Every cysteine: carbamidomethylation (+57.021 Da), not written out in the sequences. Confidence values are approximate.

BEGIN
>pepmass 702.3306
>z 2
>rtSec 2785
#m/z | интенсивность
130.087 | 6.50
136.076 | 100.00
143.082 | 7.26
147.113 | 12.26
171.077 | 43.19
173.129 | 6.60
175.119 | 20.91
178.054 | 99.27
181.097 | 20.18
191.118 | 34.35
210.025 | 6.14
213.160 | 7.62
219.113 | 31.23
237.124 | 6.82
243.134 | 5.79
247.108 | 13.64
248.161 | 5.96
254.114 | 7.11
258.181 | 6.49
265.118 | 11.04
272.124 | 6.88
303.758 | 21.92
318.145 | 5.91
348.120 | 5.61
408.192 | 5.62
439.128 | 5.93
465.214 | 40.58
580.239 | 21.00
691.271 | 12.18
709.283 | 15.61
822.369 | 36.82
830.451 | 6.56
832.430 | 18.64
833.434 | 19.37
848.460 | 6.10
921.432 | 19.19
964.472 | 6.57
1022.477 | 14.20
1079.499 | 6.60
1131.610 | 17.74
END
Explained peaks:
147.113 → y1 +K
248.161 → y2 +T
408.192 → y3 +C
465.214 → y4 +G
580.239 → y5 +D
709.283 → y6 +E
822.369 → y7 +L
921.432 → y8 +V
1022.477 → y9 +T
219.113 → b2 +FA
130.087 → y1-NH3
691.271 → y6-H2O
191.118 → a2
213.160 → internal VL
237.124 → internal YT-CO
243.134 → internal LE
247.108 → internal YT-H2O
265.118 → internal YT
136.076 → imm. Y
Likeliest peptide: FAYTVLEDGCTK (confidence 0.99)
Modifications: only the fixed ones; Precursor error: +2.0 ppm; Explained intensity: 54%; Protein match: Collagen type III alpha 1 chain (COL3A1, A0A9L0T3T3); Protein positions: 1405-1416; Measured neutral mass: 1402.647 Da

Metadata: The sample was taken from Equus caballus. Recorded for this sample: material: dental pulp of cheek tooth; extract: guanidine hydrochloride extract. The protease used was trypsin. Data acquired on Q Exactive HF.